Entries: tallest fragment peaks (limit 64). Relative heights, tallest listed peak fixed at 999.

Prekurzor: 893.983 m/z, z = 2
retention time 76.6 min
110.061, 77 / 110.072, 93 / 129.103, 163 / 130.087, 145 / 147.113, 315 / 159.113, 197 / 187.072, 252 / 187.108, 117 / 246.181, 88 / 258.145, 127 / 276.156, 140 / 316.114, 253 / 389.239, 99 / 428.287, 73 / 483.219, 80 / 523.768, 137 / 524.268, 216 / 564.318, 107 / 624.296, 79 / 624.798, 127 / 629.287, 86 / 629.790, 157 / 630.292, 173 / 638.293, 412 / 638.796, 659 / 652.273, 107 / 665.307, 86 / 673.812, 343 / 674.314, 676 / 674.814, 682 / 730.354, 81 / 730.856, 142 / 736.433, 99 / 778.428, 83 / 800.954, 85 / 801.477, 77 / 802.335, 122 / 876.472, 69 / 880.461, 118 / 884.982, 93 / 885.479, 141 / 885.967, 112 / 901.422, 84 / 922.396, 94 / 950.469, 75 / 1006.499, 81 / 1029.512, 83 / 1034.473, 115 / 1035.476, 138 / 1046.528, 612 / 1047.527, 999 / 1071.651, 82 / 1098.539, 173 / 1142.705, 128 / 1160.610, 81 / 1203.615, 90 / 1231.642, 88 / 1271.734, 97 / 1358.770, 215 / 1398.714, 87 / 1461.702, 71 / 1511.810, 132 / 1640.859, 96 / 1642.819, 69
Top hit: GEELSEANVRLSLLEK
Confidence: almost certain, 99%
Mods: none
Chemical formula: C76H131N21O28
Theoretical neutral mass: 1785.9472 Da
Matched intensity: 25%
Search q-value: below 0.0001
Protein: Dynactin subunit 1 (Dctn1, O08788)
Neutral mass: 1785.951 Da
Ion assignments: 147.113 [y1], 276.156 [y2], 389.239 [y3], 1071.651 [y9], 1142.705 [y10], 1271.734 [y11], 1358.770 [y12], 736.433 [y13^2], 800.954 [y14^2], 187.072 [b2], 316.114 [b3], 1398.714 [b13], 1511.810 [b14], 1640.859 [b15], 129.103 [y1-H2O], 130.087 [y1-NH3], 258.145 [y2-H2O], 884.982 [precursor-H2O^2], 885.479 [precursor-NH3^2]

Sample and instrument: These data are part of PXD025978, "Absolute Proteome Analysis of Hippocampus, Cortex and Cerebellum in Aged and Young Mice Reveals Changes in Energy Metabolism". The sample was sourced from Mus musculus. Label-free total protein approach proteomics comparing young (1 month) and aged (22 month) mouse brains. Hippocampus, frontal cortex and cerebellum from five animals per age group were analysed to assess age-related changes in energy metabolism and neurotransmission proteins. The sample: strain: C57BL/10J; extract: SDS lysate, MED FASP LysC and trypsin digest. The peptides result from digestion with trypsin. MS/MS on Q Exactive HF, fragmentation by HCD.